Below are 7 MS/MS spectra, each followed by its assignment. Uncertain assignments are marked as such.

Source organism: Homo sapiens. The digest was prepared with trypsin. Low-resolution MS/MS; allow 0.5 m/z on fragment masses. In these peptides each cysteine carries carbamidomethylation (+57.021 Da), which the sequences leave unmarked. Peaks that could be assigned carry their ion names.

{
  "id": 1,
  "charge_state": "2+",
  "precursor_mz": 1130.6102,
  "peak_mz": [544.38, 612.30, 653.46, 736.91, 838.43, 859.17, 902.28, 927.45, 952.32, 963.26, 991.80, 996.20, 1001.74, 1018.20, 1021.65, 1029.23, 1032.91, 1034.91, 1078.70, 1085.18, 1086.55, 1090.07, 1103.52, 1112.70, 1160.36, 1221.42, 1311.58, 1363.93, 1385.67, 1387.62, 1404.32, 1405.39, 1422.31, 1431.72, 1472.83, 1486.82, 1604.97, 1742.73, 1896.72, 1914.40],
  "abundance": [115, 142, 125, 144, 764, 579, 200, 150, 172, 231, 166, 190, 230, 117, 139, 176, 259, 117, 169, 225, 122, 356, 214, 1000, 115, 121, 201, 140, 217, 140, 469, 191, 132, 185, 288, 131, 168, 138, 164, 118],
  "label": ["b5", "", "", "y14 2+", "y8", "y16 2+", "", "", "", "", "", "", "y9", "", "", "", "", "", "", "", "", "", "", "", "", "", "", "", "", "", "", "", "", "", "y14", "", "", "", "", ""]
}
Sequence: [+42.0106]-LLSTSPM[+15.9949]PTVSSYPPLAISLK
Confidence: unlikely, 35%

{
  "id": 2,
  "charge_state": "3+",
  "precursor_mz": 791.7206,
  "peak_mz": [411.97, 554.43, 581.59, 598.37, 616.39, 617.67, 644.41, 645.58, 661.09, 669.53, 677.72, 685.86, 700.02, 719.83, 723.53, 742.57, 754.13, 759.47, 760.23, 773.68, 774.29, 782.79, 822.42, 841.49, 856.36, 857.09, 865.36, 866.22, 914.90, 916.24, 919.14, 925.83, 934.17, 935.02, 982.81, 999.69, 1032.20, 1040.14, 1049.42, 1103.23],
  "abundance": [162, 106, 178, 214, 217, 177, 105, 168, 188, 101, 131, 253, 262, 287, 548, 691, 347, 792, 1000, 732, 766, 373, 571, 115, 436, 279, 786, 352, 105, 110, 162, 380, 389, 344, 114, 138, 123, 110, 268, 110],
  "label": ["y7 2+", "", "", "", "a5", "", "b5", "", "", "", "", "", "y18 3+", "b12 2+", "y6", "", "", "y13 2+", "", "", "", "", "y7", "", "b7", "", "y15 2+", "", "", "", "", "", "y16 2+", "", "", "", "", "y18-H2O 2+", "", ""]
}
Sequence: YLTEHPDPNNE[+14.0157]NIVGYNNKK
Confidence: unlikely, 35%

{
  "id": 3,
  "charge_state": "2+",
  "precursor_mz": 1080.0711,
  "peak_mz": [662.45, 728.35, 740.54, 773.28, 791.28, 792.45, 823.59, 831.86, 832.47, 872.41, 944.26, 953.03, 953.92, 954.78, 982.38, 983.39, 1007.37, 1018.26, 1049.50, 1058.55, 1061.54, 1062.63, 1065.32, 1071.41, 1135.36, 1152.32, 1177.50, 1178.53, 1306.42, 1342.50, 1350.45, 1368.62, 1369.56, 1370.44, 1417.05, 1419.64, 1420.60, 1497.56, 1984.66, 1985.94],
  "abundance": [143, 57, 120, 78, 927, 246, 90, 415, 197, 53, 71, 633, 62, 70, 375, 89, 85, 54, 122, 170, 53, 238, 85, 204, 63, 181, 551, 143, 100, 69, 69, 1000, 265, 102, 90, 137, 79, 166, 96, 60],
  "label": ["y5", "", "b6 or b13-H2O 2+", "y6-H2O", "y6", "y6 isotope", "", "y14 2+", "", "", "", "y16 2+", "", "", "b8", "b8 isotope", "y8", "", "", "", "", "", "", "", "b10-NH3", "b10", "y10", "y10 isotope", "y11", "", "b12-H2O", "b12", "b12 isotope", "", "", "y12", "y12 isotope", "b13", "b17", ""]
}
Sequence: [+26.0157]-VELESRLEGLTDEINFLR
Confidence: probable, 85%
Modified residues: an acetaldehyde adduct on the N-terminus
Order taken from the database: V1-E2, L3-E4, S5-R6, G9-L10, T11-D12, I14-L17

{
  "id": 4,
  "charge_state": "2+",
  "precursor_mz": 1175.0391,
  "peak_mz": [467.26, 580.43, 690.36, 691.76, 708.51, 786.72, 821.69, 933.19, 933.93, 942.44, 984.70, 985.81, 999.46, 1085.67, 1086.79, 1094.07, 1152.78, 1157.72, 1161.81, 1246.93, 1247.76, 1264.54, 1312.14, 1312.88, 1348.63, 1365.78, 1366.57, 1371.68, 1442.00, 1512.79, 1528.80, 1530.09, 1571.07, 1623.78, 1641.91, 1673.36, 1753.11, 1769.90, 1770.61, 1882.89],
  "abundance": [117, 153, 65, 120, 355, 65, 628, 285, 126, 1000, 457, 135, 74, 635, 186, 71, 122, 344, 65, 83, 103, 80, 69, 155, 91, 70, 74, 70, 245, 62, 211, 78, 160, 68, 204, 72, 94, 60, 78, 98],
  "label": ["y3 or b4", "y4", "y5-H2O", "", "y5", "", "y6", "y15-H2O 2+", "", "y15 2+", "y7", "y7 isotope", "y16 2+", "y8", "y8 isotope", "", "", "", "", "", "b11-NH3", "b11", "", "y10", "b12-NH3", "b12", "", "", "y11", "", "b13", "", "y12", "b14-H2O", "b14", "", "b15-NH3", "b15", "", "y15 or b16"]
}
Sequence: GFFDPNTEENLTYLQLM[+31.9898]ER
Confidence: probable, 85%
Modified residues: dioxidation on M17
Order taken from the database: G1-F3, P5-T7, N10-L11, L16-R19

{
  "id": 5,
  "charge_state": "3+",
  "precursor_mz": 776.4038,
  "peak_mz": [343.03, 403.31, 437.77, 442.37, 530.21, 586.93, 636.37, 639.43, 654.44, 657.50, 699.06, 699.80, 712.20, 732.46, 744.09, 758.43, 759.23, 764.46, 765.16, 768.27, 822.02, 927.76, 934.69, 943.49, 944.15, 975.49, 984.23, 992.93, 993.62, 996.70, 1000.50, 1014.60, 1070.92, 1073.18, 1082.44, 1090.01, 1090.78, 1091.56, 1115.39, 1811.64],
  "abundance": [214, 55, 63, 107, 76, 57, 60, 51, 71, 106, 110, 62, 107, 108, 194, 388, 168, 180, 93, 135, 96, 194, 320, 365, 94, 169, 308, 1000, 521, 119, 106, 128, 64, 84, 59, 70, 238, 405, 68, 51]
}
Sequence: none found

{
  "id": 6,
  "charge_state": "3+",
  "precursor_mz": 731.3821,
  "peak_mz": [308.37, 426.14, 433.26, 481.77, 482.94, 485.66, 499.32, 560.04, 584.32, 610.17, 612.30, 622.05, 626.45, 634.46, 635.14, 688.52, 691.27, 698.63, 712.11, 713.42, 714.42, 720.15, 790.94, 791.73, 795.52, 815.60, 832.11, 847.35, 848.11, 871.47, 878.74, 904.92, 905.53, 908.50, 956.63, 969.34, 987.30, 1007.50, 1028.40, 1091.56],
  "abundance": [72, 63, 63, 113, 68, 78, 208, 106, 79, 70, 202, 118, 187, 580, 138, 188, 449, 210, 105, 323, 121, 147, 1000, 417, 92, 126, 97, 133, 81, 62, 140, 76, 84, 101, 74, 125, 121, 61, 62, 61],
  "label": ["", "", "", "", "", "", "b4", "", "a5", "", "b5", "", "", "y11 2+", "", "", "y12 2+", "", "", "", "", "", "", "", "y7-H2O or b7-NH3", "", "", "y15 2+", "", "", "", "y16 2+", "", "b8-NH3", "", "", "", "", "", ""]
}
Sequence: [+26.0157]-NNEDISIIPPLFTVSVDHR
Confidence: unlikely, 35%

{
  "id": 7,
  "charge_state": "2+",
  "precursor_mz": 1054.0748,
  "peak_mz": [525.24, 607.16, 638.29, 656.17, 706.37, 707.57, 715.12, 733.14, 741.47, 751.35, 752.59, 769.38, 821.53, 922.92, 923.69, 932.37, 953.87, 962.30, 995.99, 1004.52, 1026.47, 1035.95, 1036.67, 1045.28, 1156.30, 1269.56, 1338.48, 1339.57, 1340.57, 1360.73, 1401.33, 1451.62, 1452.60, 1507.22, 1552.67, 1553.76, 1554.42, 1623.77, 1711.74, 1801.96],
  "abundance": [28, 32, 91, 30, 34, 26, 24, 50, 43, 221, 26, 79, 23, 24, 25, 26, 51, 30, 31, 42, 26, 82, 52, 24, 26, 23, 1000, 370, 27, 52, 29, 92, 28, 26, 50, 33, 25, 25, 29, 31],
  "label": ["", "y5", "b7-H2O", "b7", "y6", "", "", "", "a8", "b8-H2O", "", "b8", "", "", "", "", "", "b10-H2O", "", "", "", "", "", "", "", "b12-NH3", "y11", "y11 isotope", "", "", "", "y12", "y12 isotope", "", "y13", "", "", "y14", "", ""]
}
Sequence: LIGLSATLPNYE[+14.0157]DVATFLR
Confidence: unlikely, 35%